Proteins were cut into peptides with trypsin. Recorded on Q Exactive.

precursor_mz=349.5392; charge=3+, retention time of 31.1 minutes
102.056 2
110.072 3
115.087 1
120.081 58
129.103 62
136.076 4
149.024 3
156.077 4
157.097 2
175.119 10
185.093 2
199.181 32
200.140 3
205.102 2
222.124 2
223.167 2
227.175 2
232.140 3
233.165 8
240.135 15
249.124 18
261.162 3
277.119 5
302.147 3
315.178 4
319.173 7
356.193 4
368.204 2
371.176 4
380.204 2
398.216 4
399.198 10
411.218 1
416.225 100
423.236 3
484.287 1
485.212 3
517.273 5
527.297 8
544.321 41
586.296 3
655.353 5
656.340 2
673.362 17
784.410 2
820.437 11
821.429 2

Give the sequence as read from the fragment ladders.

For the precursor at m/z 349.5392 in charge state 3+, the neutral mass is 1045.596 Da.

y ions, from the C-terminus, starting at water plus a proton (19.018):
y1 175.119: +156.101 = R
y2 232.140: +57.021 = G
y3 319.173: +87.033 = S
y4 416.225: +97.052 = P
y5 544.321: +128.096 = K
y6 673.362: +129.041 = E
y7 820.437: +147.075 = F
The last y ion falls 226.17 short of MH+, which corresponds to tentatively L/I + L/I

Partial sequence: <226.17>FEKPSGR.

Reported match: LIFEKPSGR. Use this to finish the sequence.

226.17 = LI (calculated 226.168)
Calculated mass 1045.592 Da; observed 1045.596 Da.

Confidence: confident, 99%
Peaks accounted for: imm E 102.056 | imm F 120.081 | int PS-CO 157.097 | y1 175.119 | int PS 185.093 | a2 199.181 | b2 227.175 | y2 232.140 | int IF-CO 233.165 | int FE-CO 249.124 | int IF 261.162 | int FE 277.119 | y3-NH3 302.147 | y3 319.173 | y4-H2O 398.216 | y4-NH3 399.198 | y4 416.225 | y5-NH3 527.297 | y5 544.321 | y6-H2O 655.353 | y6-NH3 656.340 | y6 673.362 | y7 820.437